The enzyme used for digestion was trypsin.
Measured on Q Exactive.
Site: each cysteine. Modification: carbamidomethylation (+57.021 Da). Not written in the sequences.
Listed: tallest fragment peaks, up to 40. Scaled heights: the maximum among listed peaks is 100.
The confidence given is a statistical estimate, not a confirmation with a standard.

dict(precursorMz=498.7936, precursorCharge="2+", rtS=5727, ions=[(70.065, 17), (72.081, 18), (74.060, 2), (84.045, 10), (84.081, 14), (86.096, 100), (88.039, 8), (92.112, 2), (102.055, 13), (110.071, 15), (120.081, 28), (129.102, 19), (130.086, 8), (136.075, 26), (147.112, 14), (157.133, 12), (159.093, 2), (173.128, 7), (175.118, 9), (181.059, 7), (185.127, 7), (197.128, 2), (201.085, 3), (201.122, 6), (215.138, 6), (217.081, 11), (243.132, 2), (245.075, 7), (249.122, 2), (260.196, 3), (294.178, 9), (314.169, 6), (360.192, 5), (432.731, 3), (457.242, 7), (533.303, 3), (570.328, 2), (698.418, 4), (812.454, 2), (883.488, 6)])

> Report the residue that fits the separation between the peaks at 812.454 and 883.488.
Measured gap 71.034 versus residue mass 71.037: a match to alanine (A).

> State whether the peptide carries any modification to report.
Modifications to report: none.

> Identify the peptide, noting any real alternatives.
* LAEILYFK, 0.99

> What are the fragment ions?
y1 147.11; y2 294.18; y3 457.24; y4 570.33; y6 812.45; y7 883.49; b2 185.13; b3 314.17; y1-18 129.10; y1-17 130.09; a2 157.13; internal AE 201.09; internal EI-28 215.14; internal EI 243.13; immonium E-18 84.05; immonium K-17 84.08; immonium L/I 86.10; immonium E 102.06; immonium F 120.08; immonium Y 136.08

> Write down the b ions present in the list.
b2 and b3.